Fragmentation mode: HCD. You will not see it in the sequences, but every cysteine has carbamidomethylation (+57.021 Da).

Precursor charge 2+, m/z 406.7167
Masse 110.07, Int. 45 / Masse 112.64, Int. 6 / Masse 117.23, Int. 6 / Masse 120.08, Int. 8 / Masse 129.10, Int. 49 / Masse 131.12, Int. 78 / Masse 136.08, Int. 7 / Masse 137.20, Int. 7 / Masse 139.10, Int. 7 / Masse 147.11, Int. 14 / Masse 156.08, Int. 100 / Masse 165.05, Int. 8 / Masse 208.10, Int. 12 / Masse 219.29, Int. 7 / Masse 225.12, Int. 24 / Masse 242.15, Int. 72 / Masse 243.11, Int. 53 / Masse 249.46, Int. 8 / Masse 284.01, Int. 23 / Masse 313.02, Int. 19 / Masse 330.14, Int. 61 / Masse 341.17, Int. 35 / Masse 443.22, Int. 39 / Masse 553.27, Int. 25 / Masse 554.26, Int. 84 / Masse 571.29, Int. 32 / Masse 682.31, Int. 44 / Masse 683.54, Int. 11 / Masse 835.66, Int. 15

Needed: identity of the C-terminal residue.
Histidine [H].

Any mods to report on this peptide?
No, there is none to report.

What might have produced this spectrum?
1) LQQLSSH (99%)

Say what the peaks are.
imm(H) 110.07 | y1 156.08 | b2-NH3 225.12 | b2 242.15 | y2 243.11 | y3 330.14 | y6-H2O^2 341.17 | y4 443.22 | y5-H2O 553.27 | y5-NH3 554.26 | y6-NH3 682.31